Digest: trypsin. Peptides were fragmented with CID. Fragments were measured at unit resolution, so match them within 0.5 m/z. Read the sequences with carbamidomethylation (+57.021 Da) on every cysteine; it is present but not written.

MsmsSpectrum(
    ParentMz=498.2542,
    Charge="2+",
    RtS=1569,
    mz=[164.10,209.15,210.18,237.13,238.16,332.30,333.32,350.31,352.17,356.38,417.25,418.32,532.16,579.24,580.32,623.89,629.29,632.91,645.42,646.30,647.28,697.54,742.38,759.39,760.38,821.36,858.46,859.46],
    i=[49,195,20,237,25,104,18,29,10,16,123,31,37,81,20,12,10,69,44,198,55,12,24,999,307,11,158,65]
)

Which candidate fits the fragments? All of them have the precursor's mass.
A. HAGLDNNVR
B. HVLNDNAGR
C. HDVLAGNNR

B, namely HVLNDNAGR. Looking at matched b and y ions, we get 3 for A, 10 for B and 3 for C.

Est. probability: 99%
Interpreted peaks:
417.25,y_4
532.16,y_5
646.30,y_6
759.39,y_7
858.46,y_8
237.13,b_2
350.31,b_3
579.24,b_5
821.36,b_8
629.29,y_6-NH3
742.38,y_7-NH3
332.30,b_3-H2O
209.15,a_2
418.32,y_4 iso1
580.32,b_5 iso1
647.28,y_6 iso1
760.38,y_7 iso1
859.46,y_8 iso1